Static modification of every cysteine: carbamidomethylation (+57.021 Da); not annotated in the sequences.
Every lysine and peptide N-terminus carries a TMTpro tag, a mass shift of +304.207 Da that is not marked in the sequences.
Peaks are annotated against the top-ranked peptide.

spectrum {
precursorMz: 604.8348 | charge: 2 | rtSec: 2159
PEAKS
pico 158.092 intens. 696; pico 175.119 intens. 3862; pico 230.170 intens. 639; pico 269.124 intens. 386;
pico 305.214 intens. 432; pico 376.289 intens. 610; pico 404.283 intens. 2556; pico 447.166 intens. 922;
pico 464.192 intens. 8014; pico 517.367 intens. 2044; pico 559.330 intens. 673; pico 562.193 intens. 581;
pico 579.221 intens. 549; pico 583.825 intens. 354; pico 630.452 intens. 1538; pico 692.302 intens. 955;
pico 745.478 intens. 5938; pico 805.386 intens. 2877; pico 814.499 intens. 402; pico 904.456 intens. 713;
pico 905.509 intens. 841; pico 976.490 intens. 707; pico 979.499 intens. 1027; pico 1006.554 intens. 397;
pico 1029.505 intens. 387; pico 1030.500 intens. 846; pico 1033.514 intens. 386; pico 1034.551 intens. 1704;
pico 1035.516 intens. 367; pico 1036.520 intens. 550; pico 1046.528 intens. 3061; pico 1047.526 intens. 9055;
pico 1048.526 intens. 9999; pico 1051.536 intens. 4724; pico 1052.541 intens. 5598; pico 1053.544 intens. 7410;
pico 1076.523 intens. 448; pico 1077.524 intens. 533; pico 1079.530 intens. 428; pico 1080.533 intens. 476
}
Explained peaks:
y3 464.192
b4 745.478
y1 175.119
y6 805.386
b1 404.283
b2 517.367
b6 1034.551
b3 630.452
y5 692.302
y3-NH3 447.166
b5 905.509
y1-NH3 158.092
a1 376.289
y4-NH3 562.193
y4 579.221
whole tag 305.214
a6 1006.554
What it could be:
1) VILDCER | high
PTMs: only the fixed ones
Molecular formula: C45[13C]7H90N12[15N]2O16S
Theoretical neutral mass: 1207.6555 Da
Cleavages seen: 6 of 6
Protein: Glutamate receptor 2 (Gria2, P23819)
Position in protein: 207-213
Species: Mus musculus
Order taken from the database: none

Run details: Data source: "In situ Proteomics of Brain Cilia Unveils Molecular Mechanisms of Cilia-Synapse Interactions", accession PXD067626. The origin of the sample is Mus musculus. Recorded for this sample: extract: streptavidin-enriched biotinylated proteins; fraction: fraction 3. Proteolysis: trypsin. MS/MS fragmentation: HCD.